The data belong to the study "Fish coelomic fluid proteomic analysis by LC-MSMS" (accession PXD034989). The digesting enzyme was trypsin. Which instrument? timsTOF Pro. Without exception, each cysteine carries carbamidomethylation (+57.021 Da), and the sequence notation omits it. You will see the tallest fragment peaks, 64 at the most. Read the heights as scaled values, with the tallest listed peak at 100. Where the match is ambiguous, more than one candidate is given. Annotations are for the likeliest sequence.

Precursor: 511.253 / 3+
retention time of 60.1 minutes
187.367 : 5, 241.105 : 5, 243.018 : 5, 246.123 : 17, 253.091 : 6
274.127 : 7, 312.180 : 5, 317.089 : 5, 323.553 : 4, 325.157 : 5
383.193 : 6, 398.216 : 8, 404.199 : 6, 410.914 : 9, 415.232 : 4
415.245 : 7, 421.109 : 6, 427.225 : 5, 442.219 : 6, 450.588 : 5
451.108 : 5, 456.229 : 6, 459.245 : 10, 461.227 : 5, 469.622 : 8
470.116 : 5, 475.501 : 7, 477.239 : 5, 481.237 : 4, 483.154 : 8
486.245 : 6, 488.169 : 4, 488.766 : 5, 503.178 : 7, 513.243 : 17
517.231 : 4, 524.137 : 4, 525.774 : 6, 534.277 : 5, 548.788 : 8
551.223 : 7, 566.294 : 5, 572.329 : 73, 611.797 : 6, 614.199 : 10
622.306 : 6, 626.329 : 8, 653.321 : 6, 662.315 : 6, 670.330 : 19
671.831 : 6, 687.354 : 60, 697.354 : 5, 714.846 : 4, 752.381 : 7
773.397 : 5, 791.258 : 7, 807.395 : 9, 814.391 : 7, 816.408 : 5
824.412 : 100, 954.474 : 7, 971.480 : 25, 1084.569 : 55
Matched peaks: internal HD (253.091) | y2 (312.180) | b3-H2O (317.089) | internal LFH (398.216) | y6-NH3^2+ (404.199) | y3-NH3 (442.219) | y3 (459.245) | y7-H2O^2+ (477.239) | y7^2+ (486.245) | internal LFHD (513.243) | y8-NH3^2+ (534.277) | y4 (572.329) | y5-NH3 (670.330) | y5 (687.354) | y6-NH3 (807.395) | y6 (824.412) | y7 (971.480) | y8 (1084.569)
Suggested sequence: SSCILFHDLFHR
Assignment confidence: 0.99
Lower-ranked matches: n/a
Mods: only the fixed ones; Elemental formula: C69H102N20O18S; Backbone bonds with an ion: 7 of 11; Residues whose order the peaks leave open: S1-I4, H11-R12